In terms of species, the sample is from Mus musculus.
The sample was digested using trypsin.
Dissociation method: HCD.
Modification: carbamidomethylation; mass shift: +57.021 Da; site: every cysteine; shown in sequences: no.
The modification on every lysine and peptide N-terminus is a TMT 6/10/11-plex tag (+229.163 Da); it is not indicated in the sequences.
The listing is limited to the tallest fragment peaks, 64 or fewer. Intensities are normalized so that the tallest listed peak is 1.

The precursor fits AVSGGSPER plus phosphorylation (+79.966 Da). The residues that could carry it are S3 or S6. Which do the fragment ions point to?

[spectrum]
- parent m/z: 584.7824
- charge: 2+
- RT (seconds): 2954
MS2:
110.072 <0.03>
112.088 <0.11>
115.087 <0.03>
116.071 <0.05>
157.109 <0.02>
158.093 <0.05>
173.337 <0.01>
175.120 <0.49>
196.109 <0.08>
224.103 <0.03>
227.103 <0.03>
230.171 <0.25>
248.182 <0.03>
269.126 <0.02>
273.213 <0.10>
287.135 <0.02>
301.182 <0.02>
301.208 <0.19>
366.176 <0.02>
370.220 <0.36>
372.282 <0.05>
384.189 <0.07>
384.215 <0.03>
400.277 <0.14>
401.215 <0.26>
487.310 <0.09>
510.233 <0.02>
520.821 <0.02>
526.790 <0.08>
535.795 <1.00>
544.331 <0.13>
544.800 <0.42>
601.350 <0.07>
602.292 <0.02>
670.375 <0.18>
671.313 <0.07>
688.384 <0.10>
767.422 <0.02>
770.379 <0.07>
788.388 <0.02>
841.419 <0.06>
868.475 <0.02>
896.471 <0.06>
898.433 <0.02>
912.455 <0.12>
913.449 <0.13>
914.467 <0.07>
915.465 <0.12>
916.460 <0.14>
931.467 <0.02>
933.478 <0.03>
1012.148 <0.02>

Ion evidence (b3 at 487.310, b4 at 544.331 and b5 at 601.350) fits S6, not S3. S6 carries the modification: AVSGGS[Phospho]PER.

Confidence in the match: 0.99
Identified fragments:
- 112.088: imm R-NH3
- 157.109: y1-H2O
- 158.093: y1-NH3
- 175.120: y1
- 227.103: int(PE)
- 230.171: intact tag
- 273.213: a1
- 287.135: y2-NH3
- 301.208: b1
- 372.282: a2
- 384.189: y3-NH3
- 400.277: b2
- 401.215: y3
- 487.310: b3
- 535.795: p-H3PO4++
- 544.331: b4
- 601.350: b5
- 670.375: b6-H3PO4
- 671.313: y7-H3PO4
- 767.422: b7-H3PO4
- 770.379: y8-H3PO4
- 896.471: b8-H3PO4